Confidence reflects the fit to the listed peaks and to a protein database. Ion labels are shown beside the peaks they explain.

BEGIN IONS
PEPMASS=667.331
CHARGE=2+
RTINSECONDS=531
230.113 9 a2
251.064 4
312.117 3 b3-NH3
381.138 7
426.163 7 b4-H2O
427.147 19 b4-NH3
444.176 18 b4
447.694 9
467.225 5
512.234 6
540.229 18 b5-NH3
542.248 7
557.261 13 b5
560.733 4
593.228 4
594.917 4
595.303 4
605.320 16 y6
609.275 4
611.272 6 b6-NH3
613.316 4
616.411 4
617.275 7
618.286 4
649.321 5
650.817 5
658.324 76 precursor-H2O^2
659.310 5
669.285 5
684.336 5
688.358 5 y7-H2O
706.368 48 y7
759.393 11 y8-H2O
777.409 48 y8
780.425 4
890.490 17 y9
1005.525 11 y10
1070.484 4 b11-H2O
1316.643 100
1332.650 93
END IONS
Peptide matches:
#1 QEADIATGNTSVK (strong, 90%)
Theoretical neutral mass: 1332.6521 Da | Source protein: Transcription factor IIIB 70 kDa subunit (BRF1, P29056) | Position in protein: 505-517 | Precursor neutral mass: 1332.647 Da

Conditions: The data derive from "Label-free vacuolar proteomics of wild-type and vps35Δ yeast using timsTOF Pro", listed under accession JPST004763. Species sampled: Saccharomyces cerevisiae. Enzyme: trypsin. Tandem mass spectra were obtained on timsTOF Pro.